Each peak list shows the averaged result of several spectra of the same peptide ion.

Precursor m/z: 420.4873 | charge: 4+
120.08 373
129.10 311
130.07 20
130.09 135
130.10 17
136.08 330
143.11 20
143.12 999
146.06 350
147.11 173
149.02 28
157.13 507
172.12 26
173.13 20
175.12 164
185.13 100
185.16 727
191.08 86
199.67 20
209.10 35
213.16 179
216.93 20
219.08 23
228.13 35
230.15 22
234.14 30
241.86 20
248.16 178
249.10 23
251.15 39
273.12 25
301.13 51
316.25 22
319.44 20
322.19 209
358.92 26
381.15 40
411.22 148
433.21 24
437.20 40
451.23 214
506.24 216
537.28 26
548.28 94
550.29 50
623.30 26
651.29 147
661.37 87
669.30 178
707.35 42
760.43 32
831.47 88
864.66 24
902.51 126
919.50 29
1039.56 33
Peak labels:
mz,ion
129.10,y1-H2O
130.09,y1-NH3
136.08,imm(Y)
147.11,y1
185.16,a2
213.16,b2
230.15,y2-H2O
248.16,y2
381.15,NEH internal
411.22,y3
548.28,y4
661.37,y5
760.43,y6
831.47,y7
902.51,y8
919.50,b9
Best hit: IVALNEHAAVLHYTK [confident]
Calculated monoisotopic mass: 1677.9202 Da; Protein match: Xaa-Pro dipeptidase (pepQ, P21165); Protein positions: 217-231

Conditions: Biological source: Escherichia coli. MS2 fragmentation method: HCD.